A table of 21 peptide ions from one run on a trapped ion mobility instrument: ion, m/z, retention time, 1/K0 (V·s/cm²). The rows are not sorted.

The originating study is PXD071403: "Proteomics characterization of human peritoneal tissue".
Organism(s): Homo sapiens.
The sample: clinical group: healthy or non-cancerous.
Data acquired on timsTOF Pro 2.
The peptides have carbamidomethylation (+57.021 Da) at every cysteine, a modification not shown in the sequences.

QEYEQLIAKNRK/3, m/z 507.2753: 14.9 min, 1/K0 0.788
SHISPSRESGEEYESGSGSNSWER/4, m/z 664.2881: 17.2 min, 1/K0 0.935
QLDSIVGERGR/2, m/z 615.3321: 16.6 min, 1/K0 0.940
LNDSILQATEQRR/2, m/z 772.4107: 29.8 min, 1/K0 1.096
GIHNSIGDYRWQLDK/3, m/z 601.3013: 36.9 min, 1/K0 0.815
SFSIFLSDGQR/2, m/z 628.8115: 60.8 min, 1/K0 0.920
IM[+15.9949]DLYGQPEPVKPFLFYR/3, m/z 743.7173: 65.0 min, 1/K0 0.941
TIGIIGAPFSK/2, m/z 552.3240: 53.3 min, 1/K0 0.862
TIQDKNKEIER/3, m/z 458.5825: 4.6 min, 1/K0 0.733
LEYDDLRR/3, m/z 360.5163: 18.7 min, 1/K0 0.709
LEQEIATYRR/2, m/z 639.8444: 14.5 min, 1/K0 0.929
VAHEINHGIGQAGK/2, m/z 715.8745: 5.4 min, 1/K0 1.002
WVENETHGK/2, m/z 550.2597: 5.3 min, 1/K0 0.864
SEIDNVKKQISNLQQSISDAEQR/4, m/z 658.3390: 69.4 min, 1/K0 0.882
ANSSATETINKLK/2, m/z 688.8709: 16.2 min, 1/K0 1.031
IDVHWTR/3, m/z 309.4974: 22.5 min, 1/K0 0.696
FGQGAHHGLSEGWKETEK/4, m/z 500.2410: 13.7 min, 1/K0 0.829
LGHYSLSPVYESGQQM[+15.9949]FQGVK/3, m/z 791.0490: 45.2 min, 1/K0 0.907
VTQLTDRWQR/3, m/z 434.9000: 20.1 min, 1/K0 0.741
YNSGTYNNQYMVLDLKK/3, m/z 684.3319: 43.7 min, 1/K0 0.910
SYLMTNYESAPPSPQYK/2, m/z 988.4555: 42.4 min, 1/K0 1.119